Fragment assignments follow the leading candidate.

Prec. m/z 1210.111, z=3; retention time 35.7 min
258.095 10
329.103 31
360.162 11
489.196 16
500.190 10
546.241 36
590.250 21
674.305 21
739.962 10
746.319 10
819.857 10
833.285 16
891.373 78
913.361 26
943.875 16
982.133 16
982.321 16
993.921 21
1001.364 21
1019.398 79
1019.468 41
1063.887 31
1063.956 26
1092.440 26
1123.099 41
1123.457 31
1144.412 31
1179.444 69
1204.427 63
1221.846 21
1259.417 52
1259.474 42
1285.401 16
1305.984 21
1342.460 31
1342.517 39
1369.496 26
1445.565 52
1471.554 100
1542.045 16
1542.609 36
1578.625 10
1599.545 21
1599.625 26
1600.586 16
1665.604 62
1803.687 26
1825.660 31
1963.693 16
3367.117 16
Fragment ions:
546.241 y5
674.305 y6 +Q
891.373 y8 +GC(cam)
1019.398 y10 +GA
1179.444 y11 +C(cam)
1342.517 y12 +Y
1471.554 y13 +E
1542.609 y14 +A
1599.625 y15 +G
1803.687 y17 +GF
1963.693 y18 +C(cam)
1063.887 y19++ +Y
1259.417 b10
1665.604 b13 +WGY
1825.660 b14 +C(cam)
1369.496 b23++
1542.045 b26++ +GC(cam)Q
1204.427 precursor-NH3+++
Rank 1: TC(cam)PNNHC(cam)C(cam)SQWGYC(cam)GFGAEYC(cam)GAGC(cam)QGGPC(cam)R [90%]
Elemental formula: C145H206N48O49S7; Calculated mass: 3627.3148 Da; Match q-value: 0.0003

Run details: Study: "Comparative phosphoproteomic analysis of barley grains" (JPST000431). Sample conditions: organism: Hordeum vulgare; material: seed embryo; extract: phosphopeptide enrichment (HAMMOC). Peptides were generated by digestion with trypsin. MS instrument: TripleTOF 5600.